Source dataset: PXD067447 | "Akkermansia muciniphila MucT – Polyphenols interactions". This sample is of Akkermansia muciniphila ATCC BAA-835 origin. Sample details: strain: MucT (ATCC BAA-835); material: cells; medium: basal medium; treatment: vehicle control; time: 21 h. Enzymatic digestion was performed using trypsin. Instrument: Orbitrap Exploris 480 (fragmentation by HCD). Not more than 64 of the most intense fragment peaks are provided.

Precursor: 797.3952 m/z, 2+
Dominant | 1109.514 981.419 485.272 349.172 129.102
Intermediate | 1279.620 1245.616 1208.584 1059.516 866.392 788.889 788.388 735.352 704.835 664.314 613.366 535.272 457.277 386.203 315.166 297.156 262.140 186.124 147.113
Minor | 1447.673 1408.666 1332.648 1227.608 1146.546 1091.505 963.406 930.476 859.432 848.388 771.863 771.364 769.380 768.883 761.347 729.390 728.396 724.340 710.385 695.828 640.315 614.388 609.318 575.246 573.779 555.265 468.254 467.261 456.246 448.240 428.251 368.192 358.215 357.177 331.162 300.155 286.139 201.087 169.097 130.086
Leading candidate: GKEAVKDMAESVSDK
Estimated confidence: firm
Lower-ranked matches: none
Mods: none
Molecular formula: C65H112N18O26S
Theoretical neutral mass: 1592.7716 Da
Precursor mass error: +2.7 ppm
Explained intensity: 94%
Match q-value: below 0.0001
Organism: Akkermansia muciniphila
What each peak is: y_1 147.113 | y_2 262.140 | y_3 349.172 | y_4 448.240 | y_5 535.272 | y_6 664.314 | y_7 735.352 | y_8 866.392 | y_9 981.419 | y_10 1109.514 | y_10^2+ 555.265 | y_11 1208.584 | y_12 1279.620 | y_12^2+ 640.315 | y_13 1408.666 | y_13^2+ 704.835 | y_14^2+ 768.883 | b_2 186.124 | b_3 315.166 | b_4 386.203 | b_5 485.272 | b_6 613.366 | b_7 728.396 | b_8 859.432 | b_9 930.476 | b_10 1059.516 | b_11 1146.546 | b_11^2+ 573.779 | b_12 1245.616 | b_13 1332.648 | b_14 1447.673 | b_14^2+ 724.340 | y_1-H2O 129.102 | y_1-NH3 130.086 | y_3-H2O 331.162 | y_8-H2O 848.388 | y_9-H2O 963.406 | y_10-H2O 1091.505 | y_13-H2O^2+ 695.828 | b_2-NH3 169.097 | b_3-H2O 297.156 | b_4-H2O 368.192 | b_5-H2O 467.261 | b_7-H2O 710.385 | b_12-H2O 1227.608 | a_5 457.277 | precursor-H2O^2+ 788.388 | int. EA 201.087 | int. EAV 300.155 | int. KEAV 428.251 | y_14^2+ M+1 769.380 | precursor-H2O^2+ M+1 788.889